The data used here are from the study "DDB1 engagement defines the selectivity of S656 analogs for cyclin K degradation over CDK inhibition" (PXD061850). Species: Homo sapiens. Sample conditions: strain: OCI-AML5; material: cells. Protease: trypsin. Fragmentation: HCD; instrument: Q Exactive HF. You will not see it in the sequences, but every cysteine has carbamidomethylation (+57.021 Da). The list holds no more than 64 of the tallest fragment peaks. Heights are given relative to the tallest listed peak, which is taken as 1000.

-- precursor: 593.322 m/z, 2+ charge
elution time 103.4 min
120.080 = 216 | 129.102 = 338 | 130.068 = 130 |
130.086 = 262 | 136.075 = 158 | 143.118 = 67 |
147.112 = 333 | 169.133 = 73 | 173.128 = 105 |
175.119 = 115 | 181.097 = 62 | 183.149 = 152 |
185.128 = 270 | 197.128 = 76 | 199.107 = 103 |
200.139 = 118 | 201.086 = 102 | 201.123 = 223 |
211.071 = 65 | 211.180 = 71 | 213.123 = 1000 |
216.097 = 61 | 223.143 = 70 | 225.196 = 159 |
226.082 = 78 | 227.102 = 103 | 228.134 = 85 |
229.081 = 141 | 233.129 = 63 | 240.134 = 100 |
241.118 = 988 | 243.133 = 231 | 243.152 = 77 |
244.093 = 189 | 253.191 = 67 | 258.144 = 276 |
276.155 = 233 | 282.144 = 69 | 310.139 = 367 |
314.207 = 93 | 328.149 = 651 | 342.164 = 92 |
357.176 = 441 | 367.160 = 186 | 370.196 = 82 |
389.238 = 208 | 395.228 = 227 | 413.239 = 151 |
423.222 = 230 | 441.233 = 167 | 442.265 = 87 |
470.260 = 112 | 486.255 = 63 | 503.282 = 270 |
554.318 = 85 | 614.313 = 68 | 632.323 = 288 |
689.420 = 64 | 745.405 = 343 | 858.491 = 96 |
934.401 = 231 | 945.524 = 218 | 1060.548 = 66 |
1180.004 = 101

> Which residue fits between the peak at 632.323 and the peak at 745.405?
The two peaks differ by 113.082; this matches leucine or isoleucine (L/I), residue mass 113.084.

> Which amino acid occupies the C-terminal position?
Lysine, written K.

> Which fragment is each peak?
- y1, 147.112
- y2, 276.155
- y3, 389.238
- y4, 503.282
- y5, 632.323
- y6, 745.405
- y7, 858.491
- y8, 945.524
- y9, 1060.548
- b2, 241.118
- b3, 328.149
- b4, 441.233
- b5, 554.318
- y1-H2O, 129.102
- y1-NH3, 130.086
- y2-H2O, 258.144
- y4-NH3, 486.255
- y5-H2O, 614.313
- b3-H2O, 310.139
- b4-H2O, 423.222
- a2, 213.123
- a4, 413.239
- int SL-CO, 173.128
- int NL-CO, 200.139
- int SL, 201.123
- int EN-CO, 216.097
- int EN-H2O, 226.082
- int NL, 228.134
- int LE, 243.133
- int EN, 244.093
- int SLL, 314.207
- int LEN, 357.176
- int LLEN, 470.260

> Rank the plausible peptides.
* (+26)-VDSLLENLEK 0.90

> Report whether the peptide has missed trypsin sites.
No missed cleavages.

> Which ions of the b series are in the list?
b2, b3, b4 and b5.